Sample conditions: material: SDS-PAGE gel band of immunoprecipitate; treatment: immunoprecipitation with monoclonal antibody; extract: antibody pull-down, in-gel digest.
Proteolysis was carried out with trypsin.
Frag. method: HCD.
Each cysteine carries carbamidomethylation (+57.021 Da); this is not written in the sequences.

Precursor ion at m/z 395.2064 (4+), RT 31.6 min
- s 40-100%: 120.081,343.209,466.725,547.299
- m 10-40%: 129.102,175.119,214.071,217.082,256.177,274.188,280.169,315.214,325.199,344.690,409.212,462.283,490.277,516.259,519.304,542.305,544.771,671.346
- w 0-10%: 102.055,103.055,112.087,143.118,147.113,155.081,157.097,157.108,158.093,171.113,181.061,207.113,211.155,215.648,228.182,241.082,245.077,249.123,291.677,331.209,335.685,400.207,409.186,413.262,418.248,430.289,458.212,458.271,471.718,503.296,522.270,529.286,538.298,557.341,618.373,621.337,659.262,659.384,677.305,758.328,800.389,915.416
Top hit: RVSFGVDEEERVR [99%]
Modifications: none | Calculated monoisotopic mass: 1576.7958 Da | Protein match: MICOS complex subunit MIC25 (CHCHD6, Q9BRQ6)
Fragment assignments:
102.055 imm(E)
112.087 imm(R-NH3)
120.081 b2-NH3++
129.102 int. GV-CO
157.097 int. GV
157.108 y1-H2O+
158.093 y1-NH3+
175.119 y1+
215.648 y3++
217.082 int. DE-CO
228.182 a2+
245.077 int. DE
256.177 b2+
274.188 y2+
280.169 y4++
315.214 a3+
325.199 b3-H2O+
335.685 y5-H2O++
343.209 b3+
344.690 y5++
400.207 y6-H2O++
409.212 y6++
413.262 y3-NH3+
430.289 y3+
458.212 y7-NH3++
462.283 a4+
466.725 y7++
490.277 b4+
516.259 y8++
519.304 a5+
529.286 b5-H2O+
542.305 y4-NH3+
544.771 y9++
547.299 b5+
671.346 y5-NH3+
800.389 y6-NH3+
915.416 y7-NH3+